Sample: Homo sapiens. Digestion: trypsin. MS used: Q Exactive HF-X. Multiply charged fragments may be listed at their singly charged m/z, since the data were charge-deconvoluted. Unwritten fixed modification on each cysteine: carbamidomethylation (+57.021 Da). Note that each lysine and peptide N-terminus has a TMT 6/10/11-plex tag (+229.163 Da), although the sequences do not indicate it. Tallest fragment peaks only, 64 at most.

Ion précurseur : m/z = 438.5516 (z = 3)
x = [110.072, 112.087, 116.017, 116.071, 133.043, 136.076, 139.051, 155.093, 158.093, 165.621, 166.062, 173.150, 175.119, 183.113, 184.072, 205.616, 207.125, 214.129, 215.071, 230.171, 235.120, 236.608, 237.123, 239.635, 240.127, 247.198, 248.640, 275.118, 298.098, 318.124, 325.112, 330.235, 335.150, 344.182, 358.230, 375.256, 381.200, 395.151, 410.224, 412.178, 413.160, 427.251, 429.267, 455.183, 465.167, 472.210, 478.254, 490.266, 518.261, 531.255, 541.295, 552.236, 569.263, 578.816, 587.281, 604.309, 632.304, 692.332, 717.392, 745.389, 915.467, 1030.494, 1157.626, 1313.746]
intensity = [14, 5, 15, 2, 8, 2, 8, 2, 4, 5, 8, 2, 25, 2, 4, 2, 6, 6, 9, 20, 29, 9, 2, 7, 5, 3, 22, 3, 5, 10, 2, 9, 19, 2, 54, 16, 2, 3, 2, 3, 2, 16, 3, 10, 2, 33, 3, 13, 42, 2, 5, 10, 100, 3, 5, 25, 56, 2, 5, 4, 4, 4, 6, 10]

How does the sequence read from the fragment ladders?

The precursor has m/z 438.5516 and charge 3+, which gives a neutral mass of 1312.633 Da.

Start at 19.018 (water plus a proton) and follow the y series from the C-terminus:
y1 175.119: +156.101 = R
y2 335.150: +160.031 = C(+57.02)
y3 472.210: +137.060 = H
y4 569.263: +97.053 = P
Subtract the last y ion from the whole peptide (MH+): 744.38 = an open gap

Reading the b ions from the N-terminus, with a proton (1.007) as the start:
b1 358.230: +357.223 = Q with the terminal +229.16
b2 518.261: +160.031 = C(+57.02)
b3 632.304: +114.043 = N
b4 745.389: +113.085 = L/I

Calculated mass 1312.633 Da; matched peptide QCNLPHCR. Note that the steps do not separate L from I.

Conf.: 99%
Peak annotations:
- imm(H), 110.072
- imm(R-NH3), 112.087
- imm(C(cam)), 133.043
- y1-NH3+, 158.093
- y1+, 175.119
- int PH-CO, 207.125
- intact tag, 230.171
- int PH, 235.120
- y3++, 236.608
- int HC, 298.098
- y2-NH3+, 318.124
- a1+, 330.235
- y2+, 335.150
- b1+, 358.230
- int PHC, 395.151
- y3-NH3+, 455.183
- y3+, 472.210
- a2+, 490.266
- b2+, 518.261
- y4-NH3+, 552.236
- y4+, 569.263
- a3+, 604.309
- b3+, 632.304
- a4+, 717.392
- b4+, 745.389